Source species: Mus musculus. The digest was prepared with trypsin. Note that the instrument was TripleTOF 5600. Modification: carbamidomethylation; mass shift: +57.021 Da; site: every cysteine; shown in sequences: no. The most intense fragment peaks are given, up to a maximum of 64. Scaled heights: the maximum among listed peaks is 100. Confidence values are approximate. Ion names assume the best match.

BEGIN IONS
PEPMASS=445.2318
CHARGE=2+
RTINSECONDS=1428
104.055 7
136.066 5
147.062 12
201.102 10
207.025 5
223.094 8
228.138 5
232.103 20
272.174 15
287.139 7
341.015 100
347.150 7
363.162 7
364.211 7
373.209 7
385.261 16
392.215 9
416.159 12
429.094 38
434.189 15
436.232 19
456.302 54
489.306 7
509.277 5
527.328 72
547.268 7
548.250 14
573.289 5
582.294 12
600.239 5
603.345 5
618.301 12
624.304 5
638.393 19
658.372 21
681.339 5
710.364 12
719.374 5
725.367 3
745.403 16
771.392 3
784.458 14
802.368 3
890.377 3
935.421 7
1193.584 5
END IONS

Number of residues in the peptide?
Residue count: 9.

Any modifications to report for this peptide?
No reportable modification.

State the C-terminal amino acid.
Arginine (R).

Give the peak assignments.
immonium M = 104.055, y2 = 272.174, y7++ = 373.209, y3 = 385.261, b5-H2O = 416.159, precursor-H2O++ = 436.232, y4 = 456.302, y5 = 527.328, b7 = 618.301, y6 = 658.372, y7 = 745.403

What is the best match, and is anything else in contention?
SGSMAALPR - high

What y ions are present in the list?
y2, y3, y4, y5, y6 and y7.